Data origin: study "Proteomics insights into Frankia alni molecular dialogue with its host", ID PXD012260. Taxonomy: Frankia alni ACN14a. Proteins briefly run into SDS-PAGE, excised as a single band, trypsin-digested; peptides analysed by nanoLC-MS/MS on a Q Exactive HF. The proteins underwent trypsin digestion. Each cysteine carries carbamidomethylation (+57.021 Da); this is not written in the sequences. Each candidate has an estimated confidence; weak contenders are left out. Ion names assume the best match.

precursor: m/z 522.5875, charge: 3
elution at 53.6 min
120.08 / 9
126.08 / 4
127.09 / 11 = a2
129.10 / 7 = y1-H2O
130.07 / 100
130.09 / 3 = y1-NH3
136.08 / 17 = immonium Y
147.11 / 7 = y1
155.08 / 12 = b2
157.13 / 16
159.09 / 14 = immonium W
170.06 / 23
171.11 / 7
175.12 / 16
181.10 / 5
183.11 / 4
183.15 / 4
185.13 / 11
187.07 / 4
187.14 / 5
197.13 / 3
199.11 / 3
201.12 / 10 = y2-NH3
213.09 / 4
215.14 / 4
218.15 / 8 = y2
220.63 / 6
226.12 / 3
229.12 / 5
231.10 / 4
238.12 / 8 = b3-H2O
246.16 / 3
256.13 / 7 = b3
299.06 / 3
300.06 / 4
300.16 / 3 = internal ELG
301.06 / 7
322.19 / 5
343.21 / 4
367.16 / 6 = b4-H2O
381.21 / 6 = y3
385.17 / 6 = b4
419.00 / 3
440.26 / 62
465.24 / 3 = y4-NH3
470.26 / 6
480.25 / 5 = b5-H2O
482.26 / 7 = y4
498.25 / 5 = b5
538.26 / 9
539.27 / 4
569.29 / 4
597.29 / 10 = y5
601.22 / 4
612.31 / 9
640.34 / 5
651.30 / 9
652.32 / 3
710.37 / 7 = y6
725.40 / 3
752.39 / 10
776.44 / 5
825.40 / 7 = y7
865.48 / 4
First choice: GPTELGWDLDTYAK
P(correct): 0.99
PTMs: none
Chemical formula: C71H104N16O24
Monoisotopic mass: 1564.7409 Da
Mass error: -0.2 ppm
Explained intensity: 29%
Bonds covered: 11 of 13
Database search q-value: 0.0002
From protein: Transketolase (TK) (tktB, Q0RP63)
Protein's organism: Frankia alni
Measured neutral mass: 1564.741 Da